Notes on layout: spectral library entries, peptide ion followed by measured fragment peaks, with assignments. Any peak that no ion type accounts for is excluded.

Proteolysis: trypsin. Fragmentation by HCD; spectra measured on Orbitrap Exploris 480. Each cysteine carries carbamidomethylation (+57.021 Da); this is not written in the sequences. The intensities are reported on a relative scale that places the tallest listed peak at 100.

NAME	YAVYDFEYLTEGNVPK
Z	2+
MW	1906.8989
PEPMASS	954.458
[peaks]
- 120.081=12 Imm-F
- 129.102=7 y1-18
- 136.075=35 Imm-Y
- 143.118=3 int. AV-28
- 147.112=5 y1
- 171.112=3 int. AV
- 172.071=3 int. GN
- 207.112=30 a2
- 215.139=3 int. LT
- 226.155=8 y2-18
- 235.107=100 b2
- 235.144=9 int. VY-28
- 244.165=36 y2
- 263.139=5 int. VY
- 277.118=4 int. FE
- 279.097=8 int. YD
- 334.176=28 b3
- 343.234=5 y3
- 378.164=14 int. VYD
- 392.145=5 int. DFE
- 426.165=7 int. YDF
- 457.278=3 y4
- 497.240=4 b4
- 514.297=15 y5
- 555.208=7 int. YDFE
- 612.268=5 b5
- 643.341=10 y6
- 744.387=24 y7
- 857.470=18 y8
- 888.379=6 b7
- 945.451=3 p-18^2
- 1020.533=24 y9
- 1131.564=3 y10-18
- 1149.574=18 y10
- 1296.646=14 y11
- 1394.654=4 y12-17
- 1411.675=21 y12
- 1574.729=23 y13
- 1575.733=24 y13 iso1
- 1673.808=3 y14
Est. probability: 0.99

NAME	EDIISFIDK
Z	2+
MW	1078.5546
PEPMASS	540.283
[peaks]
- 120.080=10 Imm-F
- 129.102=10 y1-18
- 130.086=4 y1-17
- 147.112=19 y1
- 183.112=4 int. IS-18
- 199.180=11 int. II-28
- 201.123=14 int. IS
- 207.112=12 int. SF-28
- 217.082=12 a2
- 227.066=19 b2-18
- 227.175=5 int. II
- 233.165=5 int. FI-28
- 235.107=23 int. SF
- 244.129=4 y2-18
- 245.076=39 b2
- 261.160=2 int. FI
- 262.139=40 y2
- 330.181=13 int. ISF-18
- 340.150=7 b3-18
- 348.191=9 int. ISF
- 358.160=8 b3
- 375.223=21 y3
- 376.186=4 int. FID
- 463.218=6 int. SFID
- 522.291=16 y4
- 609.323=100 y5
- 704.395=3 y6-18
- 722.407=55 y6
- 835.489=13 y7
- 950.519=5 y8
Est. probability: 0.99

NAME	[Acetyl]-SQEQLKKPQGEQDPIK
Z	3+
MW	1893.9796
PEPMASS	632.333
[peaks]
- 129.102=93 y1-18
- 130.050=16 b1
- 130.086=34 y1-17
- 147.112=64 y1
- 183.149=24 int. PI-28
- 211.144=13 int. PI
- 213.087=4 int. DP
- 226.118=12 int. PQ
- 230.113=4 a2
- 240.098=72 b2-18
- 241.082=15 b2-17
- 242.186=9 y2-18
- 244.092=5 int. QD
- 257.197=11 int. KK
- 258.108=39 b2
- 260.197=9 y2
- 357.249=100 y3
- 368.156=4 int. QEQ-18
- 369.139=17 b3-18
- 386.167=8 int. QEQ
- 387.150=29 b3
- 412.182=4 int. PQGE
- 497.197=4 b4-18
- 497.744=4 y9-17^2
- 506.258=25 y9^2
- 515.209=15 b4
- 546.631=4 y14^3
- 570.306=18 y10^2
- 589.322=6 y15^3
- 626.332=6 p-18^3
- 626.660=13 p-17^3
- 628.291=8 b5
- 634.352=18 y11^2
- 648.336=5 b11^2
- 655.267=28 int. PQGEQD
- 690.894=16 y12^2
- 712.361=5 b12^2
- 745.922=8 y13-18^2
- 746.414=19 y13-17^2
- 754.925=12 y13^2
- 760.871=12 b13-18^2
- 761.365=19 b13-17^2
- 769.875=88 b13^2
- 786.398=25 y7
- 810.437=6 y14-18^2
- 810.937=7 y14-17^2
- 818.406=4 b14^2
- 819.446=26 y14^2
- 884.483=14 b7
- 897.430=5 y8-17
- 914.459=7 y8
- 993.498=4 y9-18
- 1011.509=67 y9
- 1121.597=5 y10-18
- 1139.603=12 y10
- 1267.701=3 y11
Est. probability: 0.99

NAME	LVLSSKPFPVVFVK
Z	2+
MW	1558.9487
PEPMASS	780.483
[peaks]
- 120.081=26 Imm-F
- 129.102=47 y1-18
- 130.086=10 y1-17
- 147.076=4 int. SS-28
- 147.113=26 y1
- 175.071=3 int. SS
- 185.165=93 a2
- 198.124=4 int. SK-18
- 201.123=6 int. LS
- 213.159=100 b2
- 216.134=13 int. SK
- 219.149=4 int. VF-28
- 246.181=14 y2
- 247.144=4 int. VF
- 270.144=6 int. LSS-18
- 288.154=3 int. LSS
- 296.197=6 int. PVV
- 303.166=7 int. SSK
- 326.243=11 b3
- 393.249=14 y3
- 413.276=4 b4
- 441.250=4 int. PFPV
- 443.264=4 int. FPVV
- 482.297=4 b5-18
- 485.291=7 b9^2
- 492.318=9 y4
- 530.831=3 y9^2
- 534.826=5 b10^2
- 540.317=7 int. PFPVV
- 542.335=4 int. PVVFV
- 584.361=4 b11^2
- 617.862=9 y11^2
- 628.402=4 b6
- 674.405=17 y12^2
- 687.386=8 int. PFPVVF
- 688.443=14 y6
- 723.940=3 y13^2
- 835.508=5 y7
- 872.524=5 b8
- 932.559=75 y8
- 1068.644=10 b10
- 1167.713=13 b11
- 1234.721=20 y11
- 1314.781=7 b12
- 1347.806=16 y12
Est. probability: 0.99

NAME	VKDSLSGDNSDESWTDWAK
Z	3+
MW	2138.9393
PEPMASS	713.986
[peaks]
- 129.102=100 y1-18
- 130.086=15 y1-17
- 145.061=6 int. SG
- 147.113=28 y1
- 159.091=88 Imm-W
- 175.071=5 int. DS-28
- 185.056=5 int. DS-18
- 199.071=4 int. ES-18
- 201.123=6 y2-17
- 202.082=7 int. NS
- 203.066=12 int. DS
- 217.082=10 int. ES
- 218.150=32 y2
- 228.171=14 b2
- 230.077=5 int. DN
- 245.077=11 int. DE
- 246.124=10 int. SW-28
- 260.088=7 int. SGD
- 274.119=14 int. SW
- 287.099=4 int. GDN
- 298.140=8 int. DSL-18
- 302.114=4 int. DW
- 314.098=5 int. SDE-18
- 316.150=5 int. DSL
- 317.109=4 int. DNS
- 332.108=6 int. SDE
- 343.197=7 b3
- 374.129=7 int. SGDN
- 395.182=9 y6-17^2
- 401.701=4 b8^2
- 403.157=14 int. ESW
- 403.695=5 y6^2
- 404.229=41 y3
- 430.230=6 b4
- 444.245=10 int. KDSL
- 458.723=4 b9^2
- 474.197=9 int. TDWA
- 490.193=7 int. SWTD
- 493.233=4 b10-18^2
- 502.236=6 b10^2
- 515.318=6 a5
- 519.255=36 y4
- 525.304=5 b5-18
- 543.313=16 b5
- 550.747=4 b11-18^2
- 559.751=7 b11^2
- 602.291=4 y5-18
- 612.333=4 b6-18
- 620.303=98 y5
- 630.344=12 b6
- 687.368=4 b7
- 788.371=3 y6-18
- 802.393=21 b8
- 806.382=66 y6
- 875.404=7 y7-18
- 893.414=87 y7
- 916.438=19 b9
- 986.437=4 b10-17
- 1004.450=19 y8-18
- 1022.456=39 y8
- 1101.466=8 b11-17
- 1118.495=24 b11
- 1137.483=31 y9
- 1206.505=5 y10-18
- 1224.513=11 y10
- 1230.513=4 b12-17
- 1247.538=8 b12
- 1316.557=8 b13-18
- 1334.572=7 b13
Est. probability: 0.98

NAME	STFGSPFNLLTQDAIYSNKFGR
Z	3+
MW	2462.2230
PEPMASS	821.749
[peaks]
- 120.080=100 Imm-F
- 136.076=6 Imm-Y
- 161.092=17 a2
- 189.087=17 b2
- 205.097=13 int. FG
- 217.133=10 int. PF-28
- 221.128=5 int. TF-28
- 232.139=8 y2
- 245.128=8 int. PF
- 249.123=6 int. TF
- 292.128=13 int. FGS
- 318.145=14 b3-18
- 359.170=19 int. PFN
- 379.209=6 y3
- 393.176=9 b4
- 436.223=9 y7^2
- 472.255=12 int. PFNL
- 585.338=9 int. PFNLL
- 700.348=12 y12^2
- 708.379=18 y6
- 756.896=17 y13^2
- 813.438=7 y14^2
- 813.936=12 y14^2 iso1
- 861.951=8 y15-17^2
- 870.457=7 y15^2
- 870.961=14 y15^2 iso1
- 871.440=42 y7
- 983.513=6 y17-18^2
- 984.519=19 y8
- 992.520=40 y17^2
- 993.017=57 y17^2 iso1
- 1055.559=19 y9
- 1064.544=17 b10
- 1129.563=6 y20-17^2
- 1170.586=25 y10
- 1298.635=18 y11
- 1399.690=38 y12
- 1512.776=26 y13
Est. probability: 0.99